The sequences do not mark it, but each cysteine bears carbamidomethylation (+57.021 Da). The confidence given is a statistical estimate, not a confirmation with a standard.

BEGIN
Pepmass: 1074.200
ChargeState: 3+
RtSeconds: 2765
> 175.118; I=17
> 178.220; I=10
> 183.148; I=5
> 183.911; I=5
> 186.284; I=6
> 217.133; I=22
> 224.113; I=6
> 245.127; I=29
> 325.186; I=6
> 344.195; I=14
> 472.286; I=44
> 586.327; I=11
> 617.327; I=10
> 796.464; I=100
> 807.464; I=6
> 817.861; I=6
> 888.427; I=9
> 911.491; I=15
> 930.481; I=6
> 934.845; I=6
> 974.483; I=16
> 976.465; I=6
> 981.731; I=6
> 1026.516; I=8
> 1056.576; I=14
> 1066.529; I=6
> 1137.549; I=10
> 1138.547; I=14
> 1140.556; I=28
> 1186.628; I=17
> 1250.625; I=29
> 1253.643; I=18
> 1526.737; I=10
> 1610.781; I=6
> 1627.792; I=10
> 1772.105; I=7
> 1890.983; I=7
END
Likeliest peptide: KM(+15.99)VELLDEYIPFVTGSEINDDPLNPISR - 99%
Modifications: oxidation on M2; Explained intensity: 79%; Cleavages seen: 14 of 27; Residues the ladder does not order: K1-L5, L6-E8, P11-V13, G15-E17, P22-L23, P25-S27
Fragment annotation: y1 (175.118), y4 (472.286), y5 (586.327), y7 (796.464), y8 (911.491), y9 (1026.516), y10 (1140.556), y11 (1253.643), y14 (1526.737), y15 (1627.792), b5 (617.327), b8 (974.483), b9 (1137.549), b10 (1250.625), b10-CH4SO (1186.628), internal PF-CO (217.133), internal PF (245.127), internal PLN (325.186), internal PFV (344.195), b9 isotope (1138.547)

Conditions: Species: Flavobacterium johnsoniae UW101. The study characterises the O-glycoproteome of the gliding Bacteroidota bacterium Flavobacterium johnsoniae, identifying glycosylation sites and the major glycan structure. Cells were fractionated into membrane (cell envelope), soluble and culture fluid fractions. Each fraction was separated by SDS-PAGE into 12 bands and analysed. The proteins were cleaved with trypsin. The instrument in this experiment was Orbitrap Fusion Lumos.